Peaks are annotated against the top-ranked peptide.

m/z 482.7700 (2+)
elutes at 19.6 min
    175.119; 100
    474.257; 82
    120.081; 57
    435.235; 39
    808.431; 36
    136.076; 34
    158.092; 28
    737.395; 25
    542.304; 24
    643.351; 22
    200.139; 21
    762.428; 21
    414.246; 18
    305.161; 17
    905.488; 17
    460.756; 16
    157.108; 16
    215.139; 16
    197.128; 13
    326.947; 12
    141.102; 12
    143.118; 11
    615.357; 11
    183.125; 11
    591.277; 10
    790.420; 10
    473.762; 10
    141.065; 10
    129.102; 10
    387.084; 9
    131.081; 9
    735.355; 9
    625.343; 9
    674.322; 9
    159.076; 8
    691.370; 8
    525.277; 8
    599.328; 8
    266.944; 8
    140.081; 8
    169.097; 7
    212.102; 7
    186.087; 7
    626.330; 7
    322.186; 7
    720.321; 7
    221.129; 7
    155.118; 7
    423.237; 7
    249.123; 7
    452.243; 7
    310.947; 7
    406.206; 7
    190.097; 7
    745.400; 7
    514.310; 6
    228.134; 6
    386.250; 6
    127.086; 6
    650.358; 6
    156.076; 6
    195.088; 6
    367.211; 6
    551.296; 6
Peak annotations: 175.12 (y1), 322.19 (y2), 423.24 (y3), 551.30 (y4), 650.36 (y5), 737.40 (y6), 808.43 (y7), 414.25 (b4), 542.30 (b5), 643.35 (b6), 790.42 (b7), 157.11 (y1-H2O), 158.09 (y1-NH3), 305.16 (y2-NH3), 406.21 (y3-NH3), 525.28 (b5-NH3), 625.34 (b6-H2O), 626.33 (b6-NH3), 386.25 (a4), 514.31 (a5), 615.36 (a6), 762.43 (a7), 473.76 (prec-H2O++), 474.26 (prec-NH3++), 131.08 (internal AS-CO), 141.07 (internal AS-H2O), 159.08 (internal AS), 200.14 (internal VQ-CO), 221.13 (internal TF-CO), 228.13 (internal VQ), 249.12 (internal TF), 120.08 (Imm-F)
Leading candidate: RASVQTFR
Match probability: 99%
Alternative assignments: none
Modifications: none
Precursor mass error: +0.4 ppm
Backbone bonds with an ion: 7 of 7
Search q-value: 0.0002
Species: Salpingoeca rosetta
Measured neutral mass: 963.525 Da

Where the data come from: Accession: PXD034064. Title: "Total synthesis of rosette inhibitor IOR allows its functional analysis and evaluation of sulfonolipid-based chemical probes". Cleaved with trypsin.